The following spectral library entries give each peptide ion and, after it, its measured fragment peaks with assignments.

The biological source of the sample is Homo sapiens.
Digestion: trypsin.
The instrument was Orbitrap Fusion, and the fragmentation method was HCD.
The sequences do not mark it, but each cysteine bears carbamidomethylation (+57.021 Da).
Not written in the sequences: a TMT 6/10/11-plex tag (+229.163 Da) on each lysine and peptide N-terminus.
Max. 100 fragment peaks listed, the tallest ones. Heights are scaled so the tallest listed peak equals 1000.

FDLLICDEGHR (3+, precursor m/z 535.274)
120.080/289 = Imm-F | 133.043/167 = Imm-C(cam) | 136.075/95 | 155.080/14 | 156.076/18 | 158.092/50 = y1-NH3 | 167.093/17 = internal-GH-CO | 171.091/24 | 173.091/21 | 175.118/276 = y1
183.113/32 | 195.087/37 = internal-GH | 197.127/14 | 199.181/18 | 201.085/17 | 220.096/29 | 226.259/35 | 226.289/18 | 230.059/28 | 230.169/206 = tag ion
236.103/26 | 240.618/30 = y4-H2O^2 | 248.180/120 | 252.145/39 | 274.124/17 = internal-IC | 276.065/34 = internal-CD | 278.125/20 | 295.149/40 = y2-NH3 | 306.118/24 = internal-EGH-H2O | 309.166/16
312.179/41 = y2 | 315.258/18 | 324.130/31 = internal-EGH | 343.251/41 | 349.243/28 = a1 | 351.731/49 | 352.170/35 = y3-NH3 | 369.146/16 | 369.199/192 = y3 | 369.633/15
376.276/141 | 377.231/61 | 377.288/16 | 378.641/46 = y6-NH3^2 | 387.152/19 = y6^2 | 408.276/44 | 408.773/14 | 420.202/15 | 420.280/25 | 434.256/45
438.207/18 | 442.323/14 | 463.201/15 | 475.805/14 | 480.229/63 = y4-H2O | 481.220/33 | 487.307/19 | 489.803/82 | 491.258/43 | 492.264/1000 = b2
498.240/287 = y4 | 507.310/17 | 511.325/26 | 515.303/14 | 525.318/74 | 545.326/16 | 561.349/14 | 568.347/25 | 571.190/34 | 572.319/63
577.354/116 = a3 | 582.343/117 | 595.254/14 = y5-H2O | 596.233/22 | 599.186/24 | 603.362/14 | 604.350/49 | 605.348/821 = b3 | 610.854/33 | 612.396/14
613.268/207 = y5 | 618.374/19 | 618.868/28 | 623.863/50 | 630.402/42 | 632.871/26 | 643.359/24 | 690.435/106 = a4 | 691.450/43 | 713.266/28
717.433/19 | 718.432/486 = b4 | 755.288/33 = y6-H2O | 756.273/59 = y6-NH3 | 773.296/419 = y6 | 831.500/41 | 832.534/15 | 886.381/141 = y7 | 887.369/50 | 956.516/15
Certainty: 99%

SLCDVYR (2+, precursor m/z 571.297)
120.080/17 | 132.068/13 | 133.042/56 = Imm-C(cam) | 136.075/502 = Imm-Y | 157.107/18 = y1-H2O | 158.092/163 = y1-NH3 | 166.305/16 | 173.148/43 | 175.119/594 = y1 | 175.155/36
183.110/15 | 185.994/15 | 186.152/29 | 187.107/15 | 188.159/65 | 201.649/35 | 206.092/98 | 226.259/83 | 226.290/33 | 230.170/584 = tag ion
235.143/46 = internal-VY-CO | 242.130/16 | 248.179/58 | 250.159/20 | 263.139/21 = internal-VY | 274.122/23 = internal-LC | 276.065/68 = internal-CD | 289.206/49 = a1 | 295.660/23 | 315.256/53
317.202/160 = b1 | 321.113/12 | 321.155/218 = y2-NH3 | 338.180/56 = y2 | 343.253/43 | 347.137/24 | 375.130/45 = internal-CDV | 376.277/77 | 389.147/58 = internal-LCD | 402.288/43 = a2
413.262/26 | 420.224/38 = y3-NH3 | 430.287/122 = b2 | 437.250/485 = y3 | 444.298/16 | 447.310/17 | 472.295/22 | 473.323/23 | 474.878/15 | 499.304/53
504.319/15 | 535.249/16 = y4-NH3 | 552.272/31 = y4 | 562.299/27 = parent-H2O^2 | 590.318/73 = b3 | 607.345/17 | 614.329/25 | 633.363/88 | 668.382/26 | 669.382/30
684.871/18 | 687.324/25 = b4-H2O | 704.341/25 | 705.342/1000 = b4 | 712.301/56 = y5 | 776.411/56 = a5 | 777.425/45 | 797.415/19 | 798.419/32 | 804.407/191 = b5
825.393/92 = y6 | 893.444/25 | 894.436/23 | 912.417/74 | 939.479/26 | 966.438/59 | 967.455/93 | 969.435/61 | 983.461/131 | 984.460/361
987.465/232
Certainty: 99%

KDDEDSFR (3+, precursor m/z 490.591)
120.080/617 = Imm-F | 134.075/30 | 145.700/27 | 158.092/193 = y1-NH3 | 159.132/31 | 175.119/603 = y1 | 175.155/39 | 185.942/33 | 186.152/45 | 190.096/86
207.113/96 = internal-SF-CO | 213.128/31 | 215.108/26 | 219.153/36 | 226.277/179 | 230.169/335 = tag ion | 235.108/32 = internal-SF | 237.627/25 | 280.219/108 | 294.217/68 = b1^2
302.730/62 | 303.226/45 | 305.160/100 = y2-NH3 | 315.737/108 | 322.186/56 = y2 | 351.731/274 = b2^2 | 373.252/67 | 376.277/42 | 377.167/29 | 408.745/41
409.217/717 = y3 | 409.745/101 | 459.767/42 | 473.761/146 = b4^2 | 474.271/39 | 495.283/126 | 524.243/110 = y4 | 530.776/95 | 531.278/1000 = b5^2 | 546.318/51
547.323/87 | 560.295/32 | 560.797/174 | 565.788/81 = b6-H2O^2 | 574.794/320 = b6^2 | 620.798/73 | 634.328/76 | 643.332/39 | 647.325/37 | 647.813/39
648.314/90 | 649.315/112 | 649.808/56 | 653.290/241 = y5 | 656.319/250 | 656.823/262 | 657.324/272 | 657.825/486 | 658.324/608 | 660.360/49
663.360/72 | 672.325/46 | 768.313/220 = y6 | 823.464/43 | 824.442/34 | 883.347/48 = y7 | 884.339/32 | 903.431/62 | 904.426/66 | 905.418/68
906.424/98 | 907.429/110 | 1139.495/37 | 1142.537/44 | 1143.485/37 | 1144.508/44 | 1153.494/81 | 1154.511/60 | 1155.534/53 | 1156.537/58
1157.520/58 | 1158.538/71 | 1159.535/102 | 1161.510/165 | 1181.470/37
Certainty: 99%